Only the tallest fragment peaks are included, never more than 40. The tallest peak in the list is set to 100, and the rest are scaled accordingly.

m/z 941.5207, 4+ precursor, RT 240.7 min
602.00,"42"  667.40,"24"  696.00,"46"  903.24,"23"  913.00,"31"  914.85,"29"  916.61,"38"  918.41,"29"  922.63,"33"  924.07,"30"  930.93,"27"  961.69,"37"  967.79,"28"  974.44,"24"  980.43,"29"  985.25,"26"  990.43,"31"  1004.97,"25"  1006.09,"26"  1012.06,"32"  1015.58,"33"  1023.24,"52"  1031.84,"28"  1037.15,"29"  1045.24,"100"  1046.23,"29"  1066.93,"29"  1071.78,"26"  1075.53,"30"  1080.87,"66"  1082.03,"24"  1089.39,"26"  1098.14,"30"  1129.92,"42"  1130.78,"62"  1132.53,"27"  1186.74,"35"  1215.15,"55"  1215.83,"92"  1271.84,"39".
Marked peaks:
1045.24 y_15²⁺
1080.87 y_16²⁺ +A
1129.92 y_17²⁺ +V
1186.74 y_18²⁺ +I
1215.15 y_19²⁺ +G
1271.84 y_20²⁺ +L
667.40 b_10²⁺
1071.78 y_16-H2O²⁺
Ranked matches: {"[TMT6plex]-YTIGLNESLLGIVAPFWLK[TMT6plex]DNYVNTIGHR with an M+1 precursor": 0.65}

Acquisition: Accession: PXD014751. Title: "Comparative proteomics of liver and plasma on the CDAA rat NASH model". The sample derives from Rattus norvegicus. Recorded for this sample: strain: Han Wistar (RjHan:WI); time: 12 weeks on diet; diet: CDAA and CSAA animals mixed in one TMT plex. Cleavage enzyme: trypsin. Fragmentation by CID; spectra measured on Orbitrap Fusion Lumos. MS2 resolution: low (0.5 m/z tolerance).